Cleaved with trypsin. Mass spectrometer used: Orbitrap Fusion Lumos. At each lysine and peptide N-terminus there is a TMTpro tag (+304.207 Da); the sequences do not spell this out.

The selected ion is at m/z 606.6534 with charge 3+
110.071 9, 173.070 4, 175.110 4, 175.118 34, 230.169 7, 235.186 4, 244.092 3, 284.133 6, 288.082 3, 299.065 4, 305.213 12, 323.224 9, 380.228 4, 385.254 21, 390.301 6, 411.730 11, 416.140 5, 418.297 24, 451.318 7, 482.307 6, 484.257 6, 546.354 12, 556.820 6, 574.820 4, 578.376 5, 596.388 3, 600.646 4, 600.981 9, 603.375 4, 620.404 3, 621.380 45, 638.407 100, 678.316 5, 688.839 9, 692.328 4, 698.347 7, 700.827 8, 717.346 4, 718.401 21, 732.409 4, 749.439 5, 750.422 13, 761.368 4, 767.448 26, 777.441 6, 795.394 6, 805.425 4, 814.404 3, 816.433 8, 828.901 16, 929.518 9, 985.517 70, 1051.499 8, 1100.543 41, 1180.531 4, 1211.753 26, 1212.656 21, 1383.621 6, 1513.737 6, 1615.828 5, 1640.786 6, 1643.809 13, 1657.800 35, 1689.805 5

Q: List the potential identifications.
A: IQGDDW[+31.9898]EPRPLR
Estimated probability: 0.90
Next best: none found

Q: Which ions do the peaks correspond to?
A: y1 at 175.12 | internal-GDD at 288.08 | whole tag at 305.21 | y3 at 385.25 | a1 at 390.30 | internal-QGDD at 416.14 | b1 at 418.30 | y7-H2O++ at 484.26 | b2 at 546.35 | precursor-H2O+++ at 600.65 | precursor-NH3+++ at 600.98 | b3 at 603.38 | y5-NH3 at 621.38 | y5 at 638.41 | y11++ at 700.83 | b9++ at 717.35 | b4 at 718.40 | y6-H2O at 749.44 | y6-NH3 at 750.42 | y6 at 767.45 | y7 at 985.52 | b6 at 1051.50 | y8 at 1100.54 | b7 at 1180.53 | y11-NH3 at 1383.62

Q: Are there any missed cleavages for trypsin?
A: None were missed.